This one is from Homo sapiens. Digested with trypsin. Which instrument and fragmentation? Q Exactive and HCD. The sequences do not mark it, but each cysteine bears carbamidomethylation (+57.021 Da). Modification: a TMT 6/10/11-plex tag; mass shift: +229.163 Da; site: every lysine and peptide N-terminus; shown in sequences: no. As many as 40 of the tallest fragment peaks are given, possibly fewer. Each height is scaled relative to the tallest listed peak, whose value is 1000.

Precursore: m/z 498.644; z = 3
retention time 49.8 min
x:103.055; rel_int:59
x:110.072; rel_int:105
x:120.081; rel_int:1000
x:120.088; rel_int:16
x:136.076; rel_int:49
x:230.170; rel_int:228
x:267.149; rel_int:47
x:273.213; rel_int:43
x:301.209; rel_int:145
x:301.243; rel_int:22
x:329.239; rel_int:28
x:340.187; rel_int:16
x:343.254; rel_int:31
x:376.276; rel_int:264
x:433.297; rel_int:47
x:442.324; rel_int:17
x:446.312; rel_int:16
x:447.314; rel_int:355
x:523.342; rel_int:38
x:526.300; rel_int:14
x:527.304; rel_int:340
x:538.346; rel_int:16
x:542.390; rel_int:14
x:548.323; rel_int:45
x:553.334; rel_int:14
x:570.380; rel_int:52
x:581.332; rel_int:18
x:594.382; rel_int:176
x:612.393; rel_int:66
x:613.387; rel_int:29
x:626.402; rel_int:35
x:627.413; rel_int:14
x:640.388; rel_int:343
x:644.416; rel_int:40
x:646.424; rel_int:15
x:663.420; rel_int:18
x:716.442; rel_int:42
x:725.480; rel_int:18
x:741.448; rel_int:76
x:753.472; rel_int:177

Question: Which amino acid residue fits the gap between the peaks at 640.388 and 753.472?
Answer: The spacing comes out at 113.084. That corresponds to leucine or isoleucine (L/I), residue mass 113.084.

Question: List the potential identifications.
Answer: APELLFFAK (0.99)

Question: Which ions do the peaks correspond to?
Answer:
376.276	y(1)
447.314	y(2)
594.382	y(3)
741.448	y(4)
301.209	b(1)
527.304	b(3)
640.388	b(4)
753.472	b(5)
273.213	a(1)
612.393	a(4)
725.480	a(5)
340.187	int(PEL)
120.081	F immonium
230.170	tag ion

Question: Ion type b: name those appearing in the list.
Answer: b1, b3, b4 and b5.

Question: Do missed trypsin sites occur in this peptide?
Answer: Count: 0.

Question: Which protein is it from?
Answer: Albumin (ALB, P02768), residues 175 to 183.